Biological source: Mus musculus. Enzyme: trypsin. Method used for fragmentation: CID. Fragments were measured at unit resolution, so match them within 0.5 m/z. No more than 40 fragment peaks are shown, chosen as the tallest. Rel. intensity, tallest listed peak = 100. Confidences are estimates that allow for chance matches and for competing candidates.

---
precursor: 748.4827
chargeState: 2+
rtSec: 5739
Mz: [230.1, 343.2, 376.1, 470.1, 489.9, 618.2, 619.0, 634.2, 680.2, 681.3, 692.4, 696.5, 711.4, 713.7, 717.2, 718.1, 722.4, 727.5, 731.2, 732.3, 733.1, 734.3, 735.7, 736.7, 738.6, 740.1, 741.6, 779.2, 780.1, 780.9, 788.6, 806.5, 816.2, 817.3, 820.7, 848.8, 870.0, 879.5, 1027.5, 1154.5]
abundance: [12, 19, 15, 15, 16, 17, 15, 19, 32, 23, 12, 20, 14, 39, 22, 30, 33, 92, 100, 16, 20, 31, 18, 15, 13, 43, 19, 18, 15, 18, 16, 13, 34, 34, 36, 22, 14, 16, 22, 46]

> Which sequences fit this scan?
(+229.16)-IFQVVPIPVVR [probable, 95%]

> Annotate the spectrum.
343.2 (b1), 470.1 (y4), 489.9 (b2), 618.2 (b3), 680.2 (y6), 717.2 (b4), 740.1 (precursor-NH3++), 779.2 (y7), 816.2 (b5)

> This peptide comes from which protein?
Cell migration-inducing and hyaluronan-binding protein (Cemip, Q8BI06), residues 1347 to 1357.

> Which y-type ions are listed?
y4, y6 and y7.